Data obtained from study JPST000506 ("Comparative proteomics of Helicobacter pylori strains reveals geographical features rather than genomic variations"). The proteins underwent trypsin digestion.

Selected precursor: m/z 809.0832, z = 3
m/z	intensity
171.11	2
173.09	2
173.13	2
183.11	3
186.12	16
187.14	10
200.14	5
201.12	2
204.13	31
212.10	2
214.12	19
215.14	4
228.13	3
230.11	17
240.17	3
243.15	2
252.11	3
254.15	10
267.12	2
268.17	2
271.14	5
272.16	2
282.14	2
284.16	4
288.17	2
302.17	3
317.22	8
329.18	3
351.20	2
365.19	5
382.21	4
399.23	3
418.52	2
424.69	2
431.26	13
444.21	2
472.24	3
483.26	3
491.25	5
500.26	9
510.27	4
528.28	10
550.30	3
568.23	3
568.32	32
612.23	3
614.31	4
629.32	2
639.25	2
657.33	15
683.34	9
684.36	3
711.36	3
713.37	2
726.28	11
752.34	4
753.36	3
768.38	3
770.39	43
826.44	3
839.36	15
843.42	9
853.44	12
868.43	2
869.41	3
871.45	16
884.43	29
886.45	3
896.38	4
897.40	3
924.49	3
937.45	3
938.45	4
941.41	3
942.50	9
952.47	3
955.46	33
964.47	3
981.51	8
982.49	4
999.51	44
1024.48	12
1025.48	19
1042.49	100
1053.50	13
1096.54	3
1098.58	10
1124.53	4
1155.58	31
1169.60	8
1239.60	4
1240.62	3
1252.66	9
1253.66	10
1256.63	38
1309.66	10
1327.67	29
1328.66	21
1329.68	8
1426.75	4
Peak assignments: y2 +GK at 204.13; y3 +I at 317.22; y4 +N at 431.26; y5 +H at 568.32; y6 +D at 683.34; y8 +NS at 884.43; y9 +A at 955.46; y10 +S at 1042.49; y11 +I at 1155.58; y12 +T at 1256.63; y13 +A at 1327.67; y14 +V at 1426.75; b2 +(cam)-VG at 214.12; b3 +G at 271.14; b4 +K at 399.23; b5 +E at 528.28; b6 +E at 657.33; b7 +I at 770.39; b8 +T at 871.45; b9 +Q at 999.51; b9^2 at 500.26; b10 +V at 1098.58; b11 +A at 1169.60; y9-18 at 937.45; y10-18 at 1024.48; y10-17 at 1025.48; y12-17 at 1239.60; y13-18 at 1309.66; b4-17 at 382.21; b5-18 at 510.27; b8-18 at 853.44; b9-18 at 981.51; b9-17 at 982.49; b9-18^2 at 491.25; b12-18 at 1252.66; b12-17 at 1253.66; a2 at 186.12; a3 at 243.15; a6 at 629.32; int(VA) at 171.11; int(AT) at 173.09; int(IS-28) at 173.13; int(IS-18) at 183.11; int(IT-28) at 187.14; int(QV-28) at 200.14; int(IS) at 201.12; int(TQ-18) at 212.10; int(IT) at 215.14; int(QV) at 228.13; int(TQ) at 230.11; int(HN) at 252.11; int(VAT-18) at 254.15; int(VAT) at 272.16; int(TIS-18) at 284.16; int(TIS) at 302.17; int(TQV) at 329.18; int(HNI) at 365.19; int(GKEE) at 444.21; int(EITQ) at 472.24; y6 isotope at 684.36; y12-17 isotope at 1240.62; y13 isotope at 1328.66; y13 2nd isotope at 1329.68
Peptide call: (cam)-VGGKEEITQVATISANSDHNIGK
Assignment confidence: 75%